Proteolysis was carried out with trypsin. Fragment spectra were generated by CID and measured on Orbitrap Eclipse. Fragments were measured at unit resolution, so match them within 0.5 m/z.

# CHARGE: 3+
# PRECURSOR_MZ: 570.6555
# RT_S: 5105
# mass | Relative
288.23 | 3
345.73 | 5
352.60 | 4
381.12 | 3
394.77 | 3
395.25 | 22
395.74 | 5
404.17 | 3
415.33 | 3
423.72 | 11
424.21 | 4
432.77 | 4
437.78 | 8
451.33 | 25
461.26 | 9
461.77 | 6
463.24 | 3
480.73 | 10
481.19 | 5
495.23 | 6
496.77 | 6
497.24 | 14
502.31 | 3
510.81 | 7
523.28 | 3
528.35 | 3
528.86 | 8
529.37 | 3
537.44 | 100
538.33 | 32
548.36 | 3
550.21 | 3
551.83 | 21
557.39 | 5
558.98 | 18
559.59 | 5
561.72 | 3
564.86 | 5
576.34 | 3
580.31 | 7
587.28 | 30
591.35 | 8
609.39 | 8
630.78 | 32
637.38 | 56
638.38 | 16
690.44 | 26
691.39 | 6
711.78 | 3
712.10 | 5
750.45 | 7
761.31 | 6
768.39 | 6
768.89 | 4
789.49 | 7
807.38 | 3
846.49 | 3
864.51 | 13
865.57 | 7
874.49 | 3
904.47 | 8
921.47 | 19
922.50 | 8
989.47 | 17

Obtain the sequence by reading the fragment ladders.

The precursor's neutral mass is 1708.945 Da, given m/z 570.6555 and charge 3+.

Beginning at water plus a proton (19.018), read the y ions from the C-terminus:
y2 288.23: +269.21 = a gap that could be L/I + R
y3 451.33: +163.10 = Y
y4 580.31: +128.98 = E
y5 637.38: +57.07 = G
y6 750.45: +113.07 = L/I
y7 864.51: +114.06 = N
y8 921.47: +56.96 = G
Last y ion to whole peptide (MH+): 788.48 = residues left unassigned

From a start of one proton (1.007), the b ions read from the N-terminal end:
b2 463.24: +462.23 = a gap that could be A + S, or G + T, after taking off the terminal +304.21
b3 576.34: +113.10 = L/I
b4 690.44: +114.10 = N
b5 789.49: +99.05 = V
b6 846.49: +57.00 = G

Combined: <462.23>LNVGNLGEY<269.21>. These steps give only the mass of each gap. L stands for leucine or isoleucine, which have the same mass.

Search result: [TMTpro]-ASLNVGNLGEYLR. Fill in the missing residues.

The gap of 462.23 is [TMTpro]-AS, calculated 462.276.
The gap of 269.21 is LR, calculated 269.185.
Whole peptide: calculated 1708.943 Da, measured 1708.945.

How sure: very high, 99%
Annotated peaks: 288.23: y2, 395.25: b5++, 423.72: b6++ or y7-H2O++, 432.77: y7++, 451.33: y3, 461.26: y8++, 463.24: b2, 480.73: b7++, 510.81: y9++, 537.44: b8++, 548.36: a3, 558.98: y10-H2O++, 576.34: b3, 580.31: y4, 630.78: b10++, 637.38: y5, 638.38: y5 iso1, 690.44: b4, 691.39: b4 iso1, 750.45: y6, 789.49: b5, 846.49: b6, 864.51: y7, 865.57: y7 iso1, 921.47: y8, 922.50: y8 iso1